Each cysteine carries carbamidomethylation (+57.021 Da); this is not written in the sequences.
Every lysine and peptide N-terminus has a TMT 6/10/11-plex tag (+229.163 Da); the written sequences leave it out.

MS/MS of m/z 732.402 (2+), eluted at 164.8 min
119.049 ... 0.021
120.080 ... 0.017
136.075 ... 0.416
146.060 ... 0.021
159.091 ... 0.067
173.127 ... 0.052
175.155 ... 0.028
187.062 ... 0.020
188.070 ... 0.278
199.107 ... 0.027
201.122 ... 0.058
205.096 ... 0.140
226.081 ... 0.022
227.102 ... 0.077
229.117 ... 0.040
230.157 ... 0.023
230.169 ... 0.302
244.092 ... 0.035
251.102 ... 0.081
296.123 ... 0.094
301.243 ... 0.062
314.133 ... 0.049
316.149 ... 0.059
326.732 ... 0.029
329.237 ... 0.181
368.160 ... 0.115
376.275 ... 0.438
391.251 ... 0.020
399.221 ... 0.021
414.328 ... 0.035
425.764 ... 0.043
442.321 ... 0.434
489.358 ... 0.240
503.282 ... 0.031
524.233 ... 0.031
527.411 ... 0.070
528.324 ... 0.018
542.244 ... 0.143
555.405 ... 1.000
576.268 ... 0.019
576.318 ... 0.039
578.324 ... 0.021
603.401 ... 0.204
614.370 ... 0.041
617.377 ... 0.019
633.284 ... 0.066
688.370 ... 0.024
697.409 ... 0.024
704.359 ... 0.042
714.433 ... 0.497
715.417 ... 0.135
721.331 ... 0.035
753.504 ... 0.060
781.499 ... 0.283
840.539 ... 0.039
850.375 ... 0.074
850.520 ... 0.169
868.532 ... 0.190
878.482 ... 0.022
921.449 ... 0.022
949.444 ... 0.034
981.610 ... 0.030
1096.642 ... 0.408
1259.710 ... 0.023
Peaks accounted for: 205.096 y(1), 368.160 y(2), 329.237 b(1), 442.321 b(2), 555.405 b(3), 781.499 b(5), 868.532 b(6), 981.610 b(7), 1096.642 b(8), 1259.710 b(9), 850.520 b(6)-18, 301.243 a(1), 414.328 a(2), 527.411 a(3), 753.504 a(5), 840.539 a(6), 173.127 SL-28 internal, 199.107 PE-28 internal, 201.122 SL internal, 227.102 PE internal, 229.117 LD internal, 296.123 PES-18 internal, 314.133 PES internal, 316.149 SLD internal, 542.244 PESLD internal, 136.075 Imm-Y, 159.091 Imm-W, 230.169 tag ion
Best candidate: VLLPESLDYW
How sure: 0.99
PTMs: only the fixed ones
Explained intensity: 63%
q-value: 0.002
Source protein: Carbonic anhydrase (CA2, A0ABI7XXQ5)

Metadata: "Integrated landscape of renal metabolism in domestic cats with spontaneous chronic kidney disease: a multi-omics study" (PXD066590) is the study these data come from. The sample originates from Felis catus. Sample conditions: material: kidney cortex. Proteolytic enzyme: trypsin. Run on Orbitrap Fusion Lumos.